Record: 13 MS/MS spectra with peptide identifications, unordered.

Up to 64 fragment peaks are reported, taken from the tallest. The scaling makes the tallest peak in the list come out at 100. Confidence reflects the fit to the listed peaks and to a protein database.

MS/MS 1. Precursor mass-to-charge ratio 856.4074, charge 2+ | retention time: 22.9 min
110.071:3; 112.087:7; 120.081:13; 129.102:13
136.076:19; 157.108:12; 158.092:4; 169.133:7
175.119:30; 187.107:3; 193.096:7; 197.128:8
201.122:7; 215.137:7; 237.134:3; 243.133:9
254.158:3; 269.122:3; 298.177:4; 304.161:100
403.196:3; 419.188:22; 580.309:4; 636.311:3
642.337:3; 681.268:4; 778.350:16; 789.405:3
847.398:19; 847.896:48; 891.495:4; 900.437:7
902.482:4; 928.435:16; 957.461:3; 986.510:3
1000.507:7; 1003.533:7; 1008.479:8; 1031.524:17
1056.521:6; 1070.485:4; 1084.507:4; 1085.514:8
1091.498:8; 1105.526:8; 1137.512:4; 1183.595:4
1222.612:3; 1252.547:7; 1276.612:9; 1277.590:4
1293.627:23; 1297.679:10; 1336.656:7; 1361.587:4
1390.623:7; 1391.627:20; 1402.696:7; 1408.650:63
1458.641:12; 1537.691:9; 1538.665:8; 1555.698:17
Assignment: RPPGYAFLEFDDER (confident, 99%)
Share of listed intensity explained: 73%
Bonds covered: 10 of 13
Order not shown by the fragments: G4-A6, F10-D11
Annotated peaks: y2 304.161, b12 1408.650, prec-NH3++ 847.896, y1 175.119, b11 1293.627, y3 419.188, b12-NH3 1391.627, prec-H2O++ 847.398, imm. Y 136.076, b9 1031.524, y13 1555.698, y13++ 778.350, imm. F 120.081, y12 1458.641, y1-H2O 157.108, int(LE) 243.133, b13 1537.691, b11-NH3 1276.612, y13-NH3 1538.665, int(LE-CO) 215.137, imm. R-NH3 112.087, b12-H2O 1390.623, a9 1003.533, y11 1361.587, b8 902.482, y8 1070.485, y1-NH3 158.092, b2-NH3 237.134, b7 789.405, b2 254.158, b6 642.337

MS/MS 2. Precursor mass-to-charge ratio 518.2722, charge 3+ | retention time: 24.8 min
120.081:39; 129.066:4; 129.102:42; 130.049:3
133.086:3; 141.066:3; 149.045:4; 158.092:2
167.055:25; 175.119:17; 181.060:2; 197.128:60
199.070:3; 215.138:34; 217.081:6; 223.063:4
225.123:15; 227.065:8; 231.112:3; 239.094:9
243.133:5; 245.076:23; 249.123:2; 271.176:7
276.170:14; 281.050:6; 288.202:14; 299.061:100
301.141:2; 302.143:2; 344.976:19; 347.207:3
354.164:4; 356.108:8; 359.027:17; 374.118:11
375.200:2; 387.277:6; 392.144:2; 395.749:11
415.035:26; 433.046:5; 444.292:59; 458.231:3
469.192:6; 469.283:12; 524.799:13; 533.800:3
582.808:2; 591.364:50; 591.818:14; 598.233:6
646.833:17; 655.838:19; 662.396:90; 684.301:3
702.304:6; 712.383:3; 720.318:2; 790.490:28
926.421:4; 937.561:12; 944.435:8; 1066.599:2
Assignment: ELEDEFKAFGVLR (confident, 99%)
Share of listed intensity explained: 59%
Bonds covered: 10 of 12
Order not shown by the fragments: E3-D4, G10-V11
Annotated peaks: y6 662.396, y4 444.292, y5 591.364, imm. F 120.081, a2 215.138, y7 790.490, int(ED) 245.076, y11++ 655.838, y11-H2O++ 646.833, y1 175.119, b2-H2O 225.123, y2 288.202, int(FK) 276.170, y9-H2O++ 524.799, y8 937.561, y8++ 469.283, y7++ 395.749, int(EDE) 374.118, int(EDE-H2O) 356.108, b8-H2O 944.435, int(ED-H2O) 227.065, y2-NH3 271.176, b4-H2O 469.192, b5-H2O 598.233, int(ED-CO) 217.081, b2 243.133, b3-H2O 354.164, y9++ 533.800, int(FKA) 347.207, y12++ 712.383, int(AFGV) 375.200, int(DEF) 392.144, y1-NH3 158.092, y10-NH3++ 582.808, y9 1066.599

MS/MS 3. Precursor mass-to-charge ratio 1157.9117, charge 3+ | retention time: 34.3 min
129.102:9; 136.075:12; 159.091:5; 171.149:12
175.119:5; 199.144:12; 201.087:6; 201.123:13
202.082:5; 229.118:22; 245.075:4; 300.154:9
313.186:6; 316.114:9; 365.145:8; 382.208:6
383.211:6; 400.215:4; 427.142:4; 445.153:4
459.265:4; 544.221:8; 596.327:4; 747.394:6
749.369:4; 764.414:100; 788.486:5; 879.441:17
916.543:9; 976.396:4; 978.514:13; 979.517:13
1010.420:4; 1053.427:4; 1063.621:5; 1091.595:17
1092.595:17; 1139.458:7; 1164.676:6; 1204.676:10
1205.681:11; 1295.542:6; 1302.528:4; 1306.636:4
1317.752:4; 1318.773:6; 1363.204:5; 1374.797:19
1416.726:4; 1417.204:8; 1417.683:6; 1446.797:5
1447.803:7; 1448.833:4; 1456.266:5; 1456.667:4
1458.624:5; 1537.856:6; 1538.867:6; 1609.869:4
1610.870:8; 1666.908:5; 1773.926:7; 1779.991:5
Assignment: VVNSYWLNEDSTYKYYEIILVDPAHNAVR (confident, 99%)
Share of listed intensity explained: 57%
Bonds covered: 15 of 28
Order not shown by the fragments: Y5-W6, L7-Y15, P23-A24, N26-V28
Annotated peaks: y7 764.414, y10 isotope 1092.595, y8 879.441, y10 1091.595, y9 isotope 979.517, y9 978.514, a2 171.149, b2 199.144, imm. Y 136.075, y11 isotope 1205.681, y11 1204.676, y14 isotope 1610.870, int(NSY) 365.145, y13 isotope 1447.803, y7-NH3 747.394, b4-H2O 382.208, b3 313.186, int(NS) 202.082, imm. W 159.091, y13 1446.797, y1 175.119, y14 1609.869, b4 400.215, y5 596.327, b6 749.369, y4 459.265, y12 1317.752, int(ED) 245.075

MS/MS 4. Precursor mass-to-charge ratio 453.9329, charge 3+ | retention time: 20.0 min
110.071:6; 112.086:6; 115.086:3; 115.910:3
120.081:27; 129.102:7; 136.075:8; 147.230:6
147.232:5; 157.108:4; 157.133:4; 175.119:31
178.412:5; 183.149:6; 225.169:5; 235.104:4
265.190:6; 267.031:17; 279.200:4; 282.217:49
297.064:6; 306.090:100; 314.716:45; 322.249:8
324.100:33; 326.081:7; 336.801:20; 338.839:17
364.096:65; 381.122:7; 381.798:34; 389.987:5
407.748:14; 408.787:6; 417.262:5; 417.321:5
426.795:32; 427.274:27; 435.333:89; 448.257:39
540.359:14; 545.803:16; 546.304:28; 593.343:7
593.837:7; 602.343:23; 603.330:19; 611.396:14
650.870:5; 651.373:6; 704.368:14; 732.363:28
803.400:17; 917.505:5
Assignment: RIFEGEALLRR (confident, 99%)
Share of listed intensity explained: 40%
Bonds covered: 8 of 10
Order not shown by the fragments: L8-R10
Annotated peaks: y5++ 314.716, prec-NH3+++ 448.257, y1 175.119, b6 732.363, b4 546.304, y3-NH3 427.274, imm. F 120.081, y10++ 602.343, b5 603.330, b7 803.400, y9++ 545.803, a6 704.368, y5-NH3 611.396, y4-NH3 540.359, y7++ 407.748, b10++ 593.343, y10-NH3++ 593.837, imm. R-NH3 112.086, b3 417.262, y4++ 279.200, y1-H2O 157.108

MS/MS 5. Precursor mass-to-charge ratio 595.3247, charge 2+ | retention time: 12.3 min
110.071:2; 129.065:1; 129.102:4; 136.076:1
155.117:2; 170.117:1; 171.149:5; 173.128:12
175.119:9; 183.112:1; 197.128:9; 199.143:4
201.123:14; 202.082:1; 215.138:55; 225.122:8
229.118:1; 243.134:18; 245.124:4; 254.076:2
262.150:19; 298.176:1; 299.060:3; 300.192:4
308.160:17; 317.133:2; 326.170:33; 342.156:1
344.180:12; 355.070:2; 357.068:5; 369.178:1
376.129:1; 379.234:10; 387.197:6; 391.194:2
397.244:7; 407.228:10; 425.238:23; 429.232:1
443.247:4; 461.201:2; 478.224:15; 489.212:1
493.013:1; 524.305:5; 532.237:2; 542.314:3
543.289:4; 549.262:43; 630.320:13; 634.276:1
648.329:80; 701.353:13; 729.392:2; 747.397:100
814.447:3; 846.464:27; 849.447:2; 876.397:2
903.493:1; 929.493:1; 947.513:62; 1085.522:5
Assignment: EITVVVASESR (confident, 99%)
Share of listed intensity explained: 82%
Bonds covered: 9 of 10
Order not shown by the fragments: E1-I2
Annotated peaks: y7 747.397, y6 648.329, y9 947.513, a2 215.138, y5 549.262, b3-H2O 326.170, y8 846.464, b4-H2O 425.238, y2 262.150, b2 243.134, y4 478.224, int(TV) 201.123, y6-H2O 630.320, int(TV-CO) 173.128, b3 344.180, y1 175.119, b2-H2O 225.122, int(VV-CO) 171.149, b5-H2O 524.305, b4 443.247, int(TVV) 300.192, y2-NH3 245.124, int(VV) 199.143, b5 542.314, y3 391.194, y5-NH3 532.237, y4-NH3 461.201, y7-H2O 729.392, y9-H2O 929.493, int(TV-H2O) 183.112

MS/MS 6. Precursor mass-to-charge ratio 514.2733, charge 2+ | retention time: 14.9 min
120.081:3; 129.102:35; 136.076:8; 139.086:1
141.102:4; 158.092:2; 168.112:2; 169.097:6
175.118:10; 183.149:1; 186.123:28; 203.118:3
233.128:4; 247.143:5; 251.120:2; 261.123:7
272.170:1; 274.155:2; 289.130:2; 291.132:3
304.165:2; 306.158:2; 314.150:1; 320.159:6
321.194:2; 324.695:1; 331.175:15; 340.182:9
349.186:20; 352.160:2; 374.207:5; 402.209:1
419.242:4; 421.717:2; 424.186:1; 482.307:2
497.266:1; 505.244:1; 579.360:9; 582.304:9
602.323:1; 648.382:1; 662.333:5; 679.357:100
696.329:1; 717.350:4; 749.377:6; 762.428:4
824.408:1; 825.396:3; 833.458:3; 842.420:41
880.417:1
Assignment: GKYPYIMR (confident, 99%)
Share of listed intensity explained: 72%
Bonds covered: 6 of 7
Order not shown by the fragments: G1-K2
Annotated peaks: y5 679.357, y6 842.420, b2 186.123, b3 349.186, b3-H2O 331.175, y1 175.118, y4 582.304, y5++ 340.182, imm. Y 136.076, int(YP) 261.123, b2-NH3 169.097, y5-NH3 662.333, int(PYI) 374.207, int(YP-CO) 233.128, y3 419.242, y6-NH3 825.396, y2 306.158, a3 321.194, y2-NH3 289.130, y1-NH3 158.092, b2-H2O 168.112, y6++ 421.717, int(PYIM) 505.244, int(YPY) 424.186

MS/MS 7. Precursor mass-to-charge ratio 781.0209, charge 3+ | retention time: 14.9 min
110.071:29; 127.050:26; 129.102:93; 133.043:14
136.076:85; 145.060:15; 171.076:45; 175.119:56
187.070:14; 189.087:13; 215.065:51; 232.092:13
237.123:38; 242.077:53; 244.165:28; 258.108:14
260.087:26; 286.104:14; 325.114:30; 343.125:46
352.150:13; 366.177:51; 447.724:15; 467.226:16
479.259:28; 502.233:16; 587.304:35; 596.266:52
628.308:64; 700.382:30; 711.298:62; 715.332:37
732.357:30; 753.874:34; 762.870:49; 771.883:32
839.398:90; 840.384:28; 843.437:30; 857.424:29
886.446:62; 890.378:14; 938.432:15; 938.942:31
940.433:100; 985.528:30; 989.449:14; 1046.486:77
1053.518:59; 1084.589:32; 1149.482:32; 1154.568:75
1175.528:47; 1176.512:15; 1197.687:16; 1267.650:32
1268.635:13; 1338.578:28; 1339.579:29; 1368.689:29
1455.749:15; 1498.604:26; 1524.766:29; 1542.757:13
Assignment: RGGIEDSKC[Carbamidomethyl]YEC[Carbamidomethyl]GELGHFAR (confident, 99%)
Share of listed intensity explained: 31%
Bonds covered: 10 of 19
Order not shown by the fragments: R1-D6, G13-E14, G16-A19
Annotated peaks: imm. Y 136.076, y9 1046.486, b6 628.308, y8 886.446, y1 175.119, y10 1175.528, b7 715.332, y5 587.304, b10-NH3 1149.482, b8 843.437, y6 700.382, imm. H 110.071, y11 isotope 1339.579, y11 1338.578, y12 1498.604, b9++ 502.233, imm. C(cam) 133.043

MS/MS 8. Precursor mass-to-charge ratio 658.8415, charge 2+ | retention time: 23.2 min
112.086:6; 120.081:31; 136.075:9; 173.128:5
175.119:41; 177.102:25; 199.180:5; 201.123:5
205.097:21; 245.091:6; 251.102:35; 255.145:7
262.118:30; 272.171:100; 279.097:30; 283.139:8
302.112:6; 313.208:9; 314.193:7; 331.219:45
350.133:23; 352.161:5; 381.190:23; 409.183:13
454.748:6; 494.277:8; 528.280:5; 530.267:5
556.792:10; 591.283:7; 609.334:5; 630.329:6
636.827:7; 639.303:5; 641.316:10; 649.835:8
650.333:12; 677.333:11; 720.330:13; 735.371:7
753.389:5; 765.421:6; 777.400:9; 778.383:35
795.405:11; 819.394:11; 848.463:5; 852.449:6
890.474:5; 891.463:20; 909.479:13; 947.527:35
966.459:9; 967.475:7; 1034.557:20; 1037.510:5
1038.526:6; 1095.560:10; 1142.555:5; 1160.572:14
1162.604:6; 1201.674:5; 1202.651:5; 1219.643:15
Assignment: GFGFITFTDRR (confident, 99%)
Share of listed intensity explained: 47%
Bonds covered: 7 of 10
Order not shown by the fragments: T6-D9
Annotated peaks: y2 331.219, y1 175.119, y6-NH3 778.383, imm. F 120.081, b3 262.118, a2 177.102, a4 381.190, b2 205.097, y7-NH3 891.463, b4 409.183, prec-NH3++ 650.333, y6 795.405, y5-NH3 677.333, y9-NH3 1095.560, y9++ 556.792, y2-H2O 313.208, y6-H2O 777.400, prec-H2O++ 649.835, y2-NH3 314.193, y8-NH3 1038.526, y10++ 630.329, imm. R-NH3 112.086, y7++ 454.748, y4-NH3 530.267, y8++ 528.280, int(FGF) 352.161, b10 1142.555, y7-H2O 890.474

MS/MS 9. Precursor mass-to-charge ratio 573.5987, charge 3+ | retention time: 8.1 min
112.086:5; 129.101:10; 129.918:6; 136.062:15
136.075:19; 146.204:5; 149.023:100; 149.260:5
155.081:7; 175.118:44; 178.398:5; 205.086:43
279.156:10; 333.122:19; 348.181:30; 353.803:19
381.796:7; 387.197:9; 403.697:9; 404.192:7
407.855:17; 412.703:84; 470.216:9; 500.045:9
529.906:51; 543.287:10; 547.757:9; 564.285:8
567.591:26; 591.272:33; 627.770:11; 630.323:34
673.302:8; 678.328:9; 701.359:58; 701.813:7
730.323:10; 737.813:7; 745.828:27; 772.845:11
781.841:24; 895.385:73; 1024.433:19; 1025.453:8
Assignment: GGPPRGEEDENYSRR (probable, 90%)
Share of listed intensity explained: 41%
Bonds covered: 5 of 14
Order not shown by the fragments: G1-R5, G6-E8, N11-R14
Annotated peaks: y6++ 412.703, b9 895.385, y1 175.118, y5++ 348.181, y12-NH3++ 745.828, prec-H2O+++ 567.591, imm. Y 136.075, b10 1024.433, y10++ 627.770, y6-H2O++ 403.697, y5-NH3 678.328, y7++ 470.216, y4-NH3 564.285, int(GP) 155.081, y6-NH3++ 404.192, imm. R-NH3 112.086

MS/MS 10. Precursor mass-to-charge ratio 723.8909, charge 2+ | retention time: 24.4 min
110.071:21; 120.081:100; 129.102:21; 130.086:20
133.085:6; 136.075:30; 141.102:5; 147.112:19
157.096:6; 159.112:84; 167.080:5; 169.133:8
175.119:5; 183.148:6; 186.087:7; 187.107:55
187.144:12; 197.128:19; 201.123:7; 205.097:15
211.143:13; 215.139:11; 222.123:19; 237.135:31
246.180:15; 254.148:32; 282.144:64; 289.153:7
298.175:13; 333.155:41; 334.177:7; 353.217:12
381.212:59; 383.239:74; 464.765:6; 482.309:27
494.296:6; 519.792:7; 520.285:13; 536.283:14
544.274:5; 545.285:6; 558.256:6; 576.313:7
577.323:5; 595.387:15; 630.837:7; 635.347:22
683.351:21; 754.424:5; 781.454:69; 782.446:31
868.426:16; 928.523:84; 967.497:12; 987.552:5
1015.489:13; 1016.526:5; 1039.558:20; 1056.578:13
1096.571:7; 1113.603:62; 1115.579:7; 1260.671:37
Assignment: SVFGQFGELVHVK (confident, 99%)
Share of listed intensity explained: 62%
Bonds covered: 10 of 12
Order not shown by the fragments: S1-V2, G7-E8
Annotated peaks: imm. F 120.081, y8 928.523, a2 159.112, y3 383.239, y7 781.454, y10 1113.603, b2 187.107, int(FGQ) 333.155, y11 1260.671, int(VH) 237.135, y4 482.309, imm. H 110.071, y1-H2O 129.102, y1-NH3 130.086, y9-NH3 1039.558, y1 147.112, y5 595.387, y2 246.180, int(FG) 205.097, y9-NH3++ 520.285, y9 1056.578, int(GQ) 186.087, y9-H2O++ 519.792, y10-NH3 1096.571, y11++ 630.837, b3 334.177, y8++ 464.765

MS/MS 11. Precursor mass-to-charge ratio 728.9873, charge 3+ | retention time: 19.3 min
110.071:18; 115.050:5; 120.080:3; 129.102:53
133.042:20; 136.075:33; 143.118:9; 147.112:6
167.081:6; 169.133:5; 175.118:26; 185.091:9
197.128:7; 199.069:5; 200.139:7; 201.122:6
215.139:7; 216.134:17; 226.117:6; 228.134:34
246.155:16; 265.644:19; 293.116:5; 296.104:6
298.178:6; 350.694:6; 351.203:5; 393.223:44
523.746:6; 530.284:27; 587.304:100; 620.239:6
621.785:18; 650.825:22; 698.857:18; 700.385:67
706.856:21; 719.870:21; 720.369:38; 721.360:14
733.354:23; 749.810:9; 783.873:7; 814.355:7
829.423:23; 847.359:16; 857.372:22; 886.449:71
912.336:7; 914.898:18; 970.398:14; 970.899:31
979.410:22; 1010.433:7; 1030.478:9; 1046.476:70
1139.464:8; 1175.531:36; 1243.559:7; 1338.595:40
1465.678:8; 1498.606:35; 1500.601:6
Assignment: GGIEDSKC[Carbamidomethyl]YEC[Carbamidomethyl]GELGHFAR (confident, 99%)
Share of listed intensity explained: 70%
Bonds covered: 16 of 18
Order not shown by the fragments: S6-K7
Annotated peaks: y5 587.304, y8 886.449, y9 1046.476, y6 700.385, y3 393.223, y11 1338.595, y10 1175.531, y12 1498.606, b3 228.134, imm. Y 136.075, y16-NH3++ 970.899, y4 530.284, y1 175.118, y7 829.423, y16++ 979.410, y14++ 857.372, imm. C(cam) 133.042, y4++ 265.644, y15++ 914.898, imm. H 110.071, int(SK) 216.134, y2 246.155, b8 847.359, b17++ 970.398, y12++ 749.810, b10 1139.464, b9 1010.433, a3 200.139, y6++ 350.694, y9++ 523.746, b2 115.050, imm. F 120.080

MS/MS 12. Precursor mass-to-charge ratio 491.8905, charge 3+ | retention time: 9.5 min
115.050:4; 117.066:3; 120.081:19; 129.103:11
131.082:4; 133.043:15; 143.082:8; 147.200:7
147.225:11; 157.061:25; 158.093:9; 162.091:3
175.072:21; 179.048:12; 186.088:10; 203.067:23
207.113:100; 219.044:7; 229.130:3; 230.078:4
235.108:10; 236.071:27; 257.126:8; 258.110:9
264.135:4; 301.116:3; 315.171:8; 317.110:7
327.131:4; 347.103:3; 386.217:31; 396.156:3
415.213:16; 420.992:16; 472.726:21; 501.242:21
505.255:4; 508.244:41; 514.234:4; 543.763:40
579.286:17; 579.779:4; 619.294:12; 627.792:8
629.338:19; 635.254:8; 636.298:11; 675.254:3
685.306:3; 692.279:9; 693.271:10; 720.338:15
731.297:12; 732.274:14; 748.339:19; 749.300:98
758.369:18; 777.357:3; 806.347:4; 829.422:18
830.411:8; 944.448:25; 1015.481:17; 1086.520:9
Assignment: SDNAAADAEKDGGPR (confident, 99%)
Share of listed intensity explained: 44%
Bonds covered: 9 of 14
Order not shown by the fragments: S1-D2, A8-E9, G12-R15
Annotated peaks: y10++ 508.244, y11++ 543.763, y4 386.217, y9 944.448, b2 203.067, y9++ 472.726, a2 175.072, y5 501.242, y6 629.338, y8 829.422, y12++ 579.286, y10 1015.481, y8++ 415.213, y13++ 636.298, int(NA) 186.088, int(AAD) 258.110, y1-NH3 158.093, y11 1086.520, int(AA) 143.082, y13-NH3++ 627.792, y6++ 315.171, int(NAA) 257.126, b3 317.110, int(DGGP) 327.131, int(GG) 115.050, int(DN) 230.078, y14-NH3++ 685.306, int(DNA) 301.116

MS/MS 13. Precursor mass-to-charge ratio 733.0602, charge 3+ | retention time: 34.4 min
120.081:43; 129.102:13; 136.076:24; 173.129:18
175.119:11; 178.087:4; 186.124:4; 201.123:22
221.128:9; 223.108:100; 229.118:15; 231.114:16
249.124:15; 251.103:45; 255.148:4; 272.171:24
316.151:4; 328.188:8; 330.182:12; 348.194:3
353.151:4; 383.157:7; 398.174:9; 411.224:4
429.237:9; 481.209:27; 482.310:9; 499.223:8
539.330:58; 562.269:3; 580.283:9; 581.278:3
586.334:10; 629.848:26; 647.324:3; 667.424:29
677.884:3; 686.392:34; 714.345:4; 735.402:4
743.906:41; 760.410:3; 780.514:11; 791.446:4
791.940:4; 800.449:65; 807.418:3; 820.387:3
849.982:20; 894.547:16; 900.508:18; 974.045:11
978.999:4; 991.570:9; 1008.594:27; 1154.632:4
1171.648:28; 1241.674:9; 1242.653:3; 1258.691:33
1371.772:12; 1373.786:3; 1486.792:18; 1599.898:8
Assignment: SYFTVLDLSYNNLKGPIPR (confident, 99%)
Share of listed intensity explained: 94%
Bonds covered: 16 of 18
Order not shown by the fragments: S1-Y2, P16-I17
Annotated peaks: a2 223.108, y14++ 800.449, y5 539.330, b2 251.103, imm. F 120.081, y13++ 743.906, y12++ 686.392, y11 1258.691, y6 667.424, y10 1171.648, b4-H2O 481.209, y9 1008.594, y11++ 629.848, imm. Y 136.076, y2 272.171, int(TV) 201.123, y15++ 849.982, int(TV-CO) 173.129, y16++ 900.508, y13 1486.792, int(FT-H2O) 231.114, y8 894.547, int(FT) 249.124, int(LD) 229.118, y12 1371.772, int(FTV-H2O) 330.182, y1 175.119, y7 780.514, y17++ 974.045, y10++ 586.334, y4 482.310, b5-H2O 580.283, y11-NH3 1241.674, b3 398.174, int(FT-CO) 221.128, y9-NH3 991.570, int(TVLD) 429.237, b4 499.223, int(VLD) 328.188, y14 1599.898, y14-NH3++ 791.940, int(DLS) 316.151, y13-NH3++ 735.402, y2-NH3 255.148, int(KG) 186.124, y10-NH3 1154.632, y14-H2O++ 791.446, int(FTV) 348.194, y12-NH3++ 677.884

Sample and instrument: Sample from Arabidopsis thaliana. The study profiles proteins interacting with the receptor kinase FERONIA in Arabidopsis using pupylation-based proximity tagging (PUP-IT) with FLAG-PupE enrichment. Protoplasts transiently expressing FER-PafA (or PafA alone) and seedlings or flowers of an estradiol-inducible PUP-IT FER transgenic line (estradiol versus DMSO) were analysed in triplicate. Anti-FLAG immunoprecipitation of pupylated proteins, SDS-PAGE, in-gel trypsin digestion, C18 tip cleanup; Easy-nLC 1200 C18 42-min gradient, Orbitrap Fusion Lumos DDA, label-free quantification in Proteome Discoverer 2.2. Protease: trypsin. Mass spectrometer Orbitrap Fusion Lumos, fragmentation HCD.